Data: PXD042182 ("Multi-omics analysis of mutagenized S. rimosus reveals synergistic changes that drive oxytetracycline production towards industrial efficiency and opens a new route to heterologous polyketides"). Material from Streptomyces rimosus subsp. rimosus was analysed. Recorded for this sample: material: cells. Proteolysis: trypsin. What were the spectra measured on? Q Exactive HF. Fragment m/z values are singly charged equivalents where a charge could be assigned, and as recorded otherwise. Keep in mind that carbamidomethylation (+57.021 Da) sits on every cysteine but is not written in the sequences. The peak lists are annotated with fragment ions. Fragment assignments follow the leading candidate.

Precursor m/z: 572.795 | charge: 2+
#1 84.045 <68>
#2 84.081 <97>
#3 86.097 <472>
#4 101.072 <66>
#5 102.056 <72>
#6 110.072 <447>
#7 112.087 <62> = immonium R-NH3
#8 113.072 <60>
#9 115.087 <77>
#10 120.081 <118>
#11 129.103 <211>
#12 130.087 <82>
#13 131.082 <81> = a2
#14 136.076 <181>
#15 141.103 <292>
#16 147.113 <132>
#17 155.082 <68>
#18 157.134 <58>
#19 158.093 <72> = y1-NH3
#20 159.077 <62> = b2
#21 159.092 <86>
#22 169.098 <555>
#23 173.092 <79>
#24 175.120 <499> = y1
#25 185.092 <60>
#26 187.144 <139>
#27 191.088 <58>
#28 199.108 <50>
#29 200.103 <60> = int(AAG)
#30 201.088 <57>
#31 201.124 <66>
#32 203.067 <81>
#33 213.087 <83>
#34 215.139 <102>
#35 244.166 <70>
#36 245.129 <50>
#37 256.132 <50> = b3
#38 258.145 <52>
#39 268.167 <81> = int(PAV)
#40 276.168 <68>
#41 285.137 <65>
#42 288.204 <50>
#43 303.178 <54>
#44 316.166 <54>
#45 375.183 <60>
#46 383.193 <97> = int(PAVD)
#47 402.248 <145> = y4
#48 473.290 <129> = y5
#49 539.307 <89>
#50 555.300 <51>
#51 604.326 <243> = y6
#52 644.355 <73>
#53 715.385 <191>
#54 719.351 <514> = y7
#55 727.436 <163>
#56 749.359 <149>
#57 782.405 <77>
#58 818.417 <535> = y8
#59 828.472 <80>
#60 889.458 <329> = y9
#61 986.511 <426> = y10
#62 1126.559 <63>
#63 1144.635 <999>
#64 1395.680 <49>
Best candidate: GTPAVDMAAGVR
Confidence in the match: 0.99
Modifications: none
Molecular formula: C47H81N15O16S
Monoisotopic mass: 1143.5706 Da
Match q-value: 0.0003
Protein's organism: Streptomyces rimosus
Observed mass: 1143.575 Da
Residues whose order the peaks leave open: G1-T2, A9-V11